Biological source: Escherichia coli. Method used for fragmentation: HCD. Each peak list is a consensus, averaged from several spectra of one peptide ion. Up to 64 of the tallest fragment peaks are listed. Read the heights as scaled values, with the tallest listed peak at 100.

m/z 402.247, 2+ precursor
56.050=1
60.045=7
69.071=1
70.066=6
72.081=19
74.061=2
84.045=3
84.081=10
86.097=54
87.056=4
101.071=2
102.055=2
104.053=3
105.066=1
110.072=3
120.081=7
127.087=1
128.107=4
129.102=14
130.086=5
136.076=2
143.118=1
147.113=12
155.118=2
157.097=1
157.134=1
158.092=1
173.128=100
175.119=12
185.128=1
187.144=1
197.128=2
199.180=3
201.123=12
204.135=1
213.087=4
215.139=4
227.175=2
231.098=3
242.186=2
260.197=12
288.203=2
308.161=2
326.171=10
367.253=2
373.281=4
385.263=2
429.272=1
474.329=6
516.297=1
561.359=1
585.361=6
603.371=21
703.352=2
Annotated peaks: y1 +K (147.113), y2 +L (260.197), y3 +L (373.281), y4 +T (474.329), y5 +E (603.371), b2 +SI (201.123), y1-18 (129.102), y1-17 (130.086), y2-18 (242.186), y5-18 (585.361), a1 (60.045), a2 (173.128), int. TL-28 (187.144), int. TL-18 (197.128), int. LL-28 (199.180), int. ET-18 (213.087), int. TL (215.139), int. LL (227.175), int. ET (231.098), Imm-T (74.061), Imm-E-18 (84.045), Imm-K-17 (84.081), Imm-L/I (86.097), Imm-E (102.055)
Best candidate: SIETLLK
Estimated probability: 0.99
Molecular formula: C36H66N8O12
Intensity explained: 75%
Protein match: 4-diphosphocytidyl-2-C-methyl-D-erythritol kinase (ispE, P62615)
Taxon: Escherichia coli
Residues whose order the peaks leave open: S1-I2